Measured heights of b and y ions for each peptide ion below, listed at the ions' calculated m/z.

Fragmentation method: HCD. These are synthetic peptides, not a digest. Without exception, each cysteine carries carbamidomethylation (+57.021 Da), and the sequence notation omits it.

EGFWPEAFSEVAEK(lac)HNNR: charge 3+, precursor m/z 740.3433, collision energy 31
175.119 : 76 [y1]
187.071 : 169 [b2]
334.140 : 203 [b3]
370.694 : 16 [y5^2]
403.205 : 81 [y3]
470.733 : 17 [y7^2]
520.219 : 57 [b4]
520.268 : 7 [y8^2]
540.264 : 73 [y4]
584.789 : 1 [y9^2]
628.305 : 86 [y10^2]
701.839 : 79 [y11^2]
737.358 : 135 [y12^2]
740.380 : 999 [y5]
801.879 : 42 [y13^2]
817.352 : 1 [b7]
850.405 : 403 [y14^2]
869.422 : 72 [y6]
940.460 : 133 [y7]
943.445 : 66 [y15^2]
1039.528 : 91 [y8]
1045.490 : 15 [y17^2]
1168.571 : 47 [y9]
1255.603 : 91 [y10]
1279.563 : 4 [b11]
1402.671 : 25 [y11]
1473.708 : 25 [y12]

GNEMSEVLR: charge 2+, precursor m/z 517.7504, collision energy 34
172.072 : 306 [b2]
175.119 : 310 [y1]
288.203 : 133 [y2]
301.114 : 189 [b3]
302.177 : 6 [y5^2]
367.697 : 6 [y6^2]
387.271 : 176 [y3]
516.314 : 184 [y4]
603.346 : 999 [y5]
734.387 : 558 [y6]
863.429 : 342 [y7]

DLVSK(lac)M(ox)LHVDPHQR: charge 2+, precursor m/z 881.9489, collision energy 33
175.119 : 128 [y1]
229.118 : 155 [b2]
303.178 : 54 [y2]
328.187 : 42 [b3]
415.219 : 16 [b4]
537.289 : 999 [y4]
615.335 : 16 [b5]
652.316 : 95 [y5]
718.359 : 31 [y11^2]
751.385 : 69 [y6]
767.893 : 24 [y12^2]
888.443 : 164 [y7]
1001.528 : 98 [y8]
1012.513 : 35 [b8]
1111.582 : 34 [b9]
1148.563 : 26 [y9]
1226.609 : 140 [b10]
1435.711 : 19 [y11]

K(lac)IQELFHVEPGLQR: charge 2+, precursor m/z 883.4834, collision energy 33
175.119 : 200 [y1]
303.178 : 53 [y2]
314.207 : 276 [b2]
416.262 : 23 [y3]
442.266 : 232 [b3]
468.257 : 59 [y8^2]
473.283 : 40 [y4]
541.791 : 29 [y9^2]
570.336 : 999 [y5]
571.309 : 165 [b4]
598.333 : 46 [y10^2]
662.854 : 22 [y11^2]
684.393 : 81 [b5]
699.378 : 405 [y6]
726.883 : 74 [y12^2]
783.425 : 34 [y13^2]
798.447 : 448 [y7]
831.461 : 53 [b6]
935.506 : 694 [y8]
968.520 : 139 [b7]
1067.588 : 98 [b8]
1082.574 : 638 [y9]
1195.658 : 281 [y10]
1196.631 : 285 [b9]
1324.701 : 230 [y11]
1452.759 : 242 [y12]
1565.844 : 20 [y13]

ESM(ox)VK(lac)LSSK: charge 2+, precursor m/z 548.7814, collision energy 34
147.113 : 772 [y1]
217.082 : 186 [b2]
234.145 : 329 [y2]
321.177 : 664 [y3]
364.117 : 63 [b3]
367.226 : 45 [y6^2]
434.261 : 714 [y4]
440.744 : 66 [y7^2]
634.377 : 999 [y5]
733.445 : 580 [y6]
880.481 : 114 [y7]

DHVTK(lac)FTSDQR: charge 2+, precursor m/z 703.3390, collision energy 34
175.119 : 999 [y1]
253.093 : 722 [b2]
303.178 : 317 [y2]
352.162 : 179 [b3]
606.284 : 105 [y5]
753.353 : 139 [y6]
953.469 : 124 [y7]
988.473 : 94 [b8]
1054.516 : 459 [y8]
1153.585 : 283 [y9]